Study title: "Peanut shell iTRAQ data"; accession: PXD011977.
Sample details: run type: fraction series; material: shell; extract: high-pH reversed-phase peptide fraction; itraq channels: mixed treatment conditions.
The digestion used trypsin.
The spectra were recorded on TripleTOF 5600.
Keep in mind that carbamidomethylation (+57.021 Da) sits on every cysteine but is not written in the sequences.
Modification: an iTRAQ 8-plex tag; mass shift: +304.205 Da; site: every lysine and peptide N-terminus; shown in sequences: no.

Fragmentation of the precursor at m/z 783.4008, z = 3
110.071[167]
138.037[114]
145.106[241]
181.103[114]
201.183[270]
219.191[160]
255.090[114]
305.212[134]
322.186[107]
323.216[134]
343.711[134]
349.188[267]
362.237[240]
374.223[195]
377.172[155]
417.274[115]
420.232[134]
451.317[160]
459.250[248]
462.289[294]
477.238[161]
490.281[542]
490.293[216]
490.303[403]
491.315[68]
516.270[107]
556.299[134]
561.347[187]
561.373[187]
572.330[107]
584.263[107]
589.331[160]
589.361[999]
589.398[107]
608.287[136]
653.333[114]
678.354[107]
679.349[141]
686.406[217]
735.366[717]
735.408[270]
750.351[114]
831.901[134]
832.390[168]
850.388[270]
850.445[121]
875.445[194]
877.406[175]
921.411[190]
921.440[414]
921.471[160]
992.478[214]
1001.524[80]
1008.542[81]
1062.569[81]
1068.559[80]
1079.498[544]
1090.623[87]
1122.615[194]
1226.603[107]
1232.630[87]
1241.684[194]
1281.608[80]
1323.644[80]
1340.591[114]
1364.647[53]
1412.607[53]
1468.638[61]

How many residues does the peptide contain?
Residues: 22.

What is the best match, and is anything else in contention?
GQVPPPGAGGFSAADGGPTTFR
Confidence: secure, 99%

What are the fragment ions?
b3 589.361; y7 735.366; y11 1079.498; y9 921.440; a2 462.289; int PPPG 349.188; b1 362.237; b4 686.406; b2 490.293; y10 992.478; b10 1122.615; a3 561.373; y8-H2O 832.390; cleaved tag 305.212; y18++ 831.901; b3-NH3 572.330; y2 322.186; y6 678.354